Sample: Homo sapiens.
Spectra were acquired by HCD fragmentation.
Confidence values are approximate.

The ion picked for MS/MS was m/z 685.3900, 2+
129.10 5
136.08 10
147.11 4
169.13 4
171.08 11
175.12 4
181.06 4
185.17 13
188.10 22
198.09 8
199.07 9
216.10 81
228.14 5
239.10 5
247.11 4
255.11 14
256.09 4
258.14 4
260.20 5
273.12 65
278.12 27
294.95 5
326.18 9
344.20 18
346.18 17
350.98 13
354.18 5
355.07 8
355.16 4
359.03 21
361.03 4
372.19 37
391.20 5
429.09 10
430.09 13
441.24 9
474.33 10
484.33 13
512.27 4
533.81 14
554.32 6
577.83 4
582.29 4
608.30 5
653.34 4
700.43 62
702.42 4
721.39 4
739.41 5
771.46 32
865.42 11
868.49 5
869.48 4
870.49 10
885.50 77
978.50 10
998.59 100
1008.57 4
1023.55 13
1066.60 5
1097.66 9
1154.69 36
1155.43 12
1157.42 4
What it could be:
1. NTGVINAPETIIK [very high, 99%]
PTMs: none | Chemical formula: C60H104N16O20 | Monoisotopic mass: 1368.7613 Da | Mass error: +3.0 ppm | Measured neutral mass: 1368.765 Da | Order not shown by the fragments: N1-T2, P8-E9, T10-I11
What each peak is: 147.11 = y_1; 260.20 = y_2; 474.33 = y_4; 700.43 = y_6; 771.46 = y_7; 885.50 = y_8; 998.59 = y_9; 1097.66 = y_10; 1154.69 = y_11; 216.10 = b_2; 273.12 = b_3; 372.19 = b_4; 129.10 = y_1-H2O; 198.09 = b_2-H2O; 199.07 = b_2-NH3; 255.11 = b_3-H2O; 256.09 = b_3-NH3; 354.18 = b_4-H2O; 355.16 = b_4-NH3; 582.29 = b_6-NH3; 188.10 = a_2; 344.20 = a_4; 228.14 = int. IN; 258.14 = int. TGV; 441.24 = int. PETI